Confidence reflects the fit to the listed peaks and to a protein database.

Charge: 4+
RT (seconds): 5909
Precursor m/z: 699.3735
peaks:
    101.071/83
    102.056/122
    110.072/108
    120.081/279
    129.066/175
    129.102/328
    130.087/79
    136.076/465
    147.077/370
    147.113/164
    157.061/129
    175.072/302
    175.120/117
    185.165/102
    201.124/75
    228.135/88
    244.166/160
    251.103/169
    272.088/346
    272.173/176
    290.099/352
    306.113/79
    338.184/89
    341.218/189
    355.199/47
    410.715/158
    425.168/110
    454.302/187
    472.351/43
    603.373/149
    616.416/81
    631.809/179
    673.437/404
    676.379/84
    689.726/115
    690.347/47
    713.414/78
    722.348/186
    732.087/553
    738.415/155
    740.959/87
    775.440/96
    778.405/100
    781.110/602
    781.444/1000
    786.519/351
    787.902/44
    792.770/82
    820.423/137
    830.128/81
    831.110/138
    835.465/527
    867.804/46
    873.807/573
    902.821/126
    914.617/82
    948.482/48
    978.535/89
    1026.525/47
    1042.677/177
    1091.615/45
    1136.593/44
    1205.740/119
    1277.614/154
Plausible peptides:
1) SSDYFGNGRVTEFKYGAKLGTVIRK isolated at M+1 (weak)
2) SSDYFGN(+0.98)GRVTEFKYGAKLGTVIRK (weak)
A deamidated peptide is hard to tell from a heavier isotope of the unmodified one.
Observed mass: 2793.465 Da (M+1 peak)
Matched peaks for the first candidate: 147.113: y1 +K, 616.416: y5, 673.437: y6 +G, 786.519: y7 +L, 914.617: y8 +K, 1042.677: y10 +GA, 1205.740: y11 +Y, 603.373: y11 2+, 740.959: y13 2+ +FK, 732.087: y20 3+, 781.110: y21 3+ +F, 835.465: y22 3+ +Y, 873.807: y23 3+ +D, 902.821: y24 3+ +S, 175.072: b2 +SS, 290.099: b3 +D, 129.102: y1-H2O, 130.087: y1-NH3, 157.061: b2-H2O, 272.088: b3-H2O, 147.077: a2, 101.071: internal GA-CO, 129.066: internal GA, 201.124: internal VT, 102.056: imm. E, 120.081: imm. F, 136.076: imm. Y, 781.444: y21 3+ isotope

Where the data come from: Organism: Homo sapiens. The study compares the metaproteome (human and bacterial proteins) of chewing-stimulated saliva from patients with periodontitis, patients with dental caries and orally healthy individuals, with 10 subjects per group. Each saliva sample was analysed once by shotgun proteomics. Experimental condition: material: stimulated saliva; extract: LysC and trypsin digest; method: nano-LC C18 reversed phase, Q Exactive HF, top12 DDA HCD. Proteolysis: trypsin. Fragmentation technique: HCD.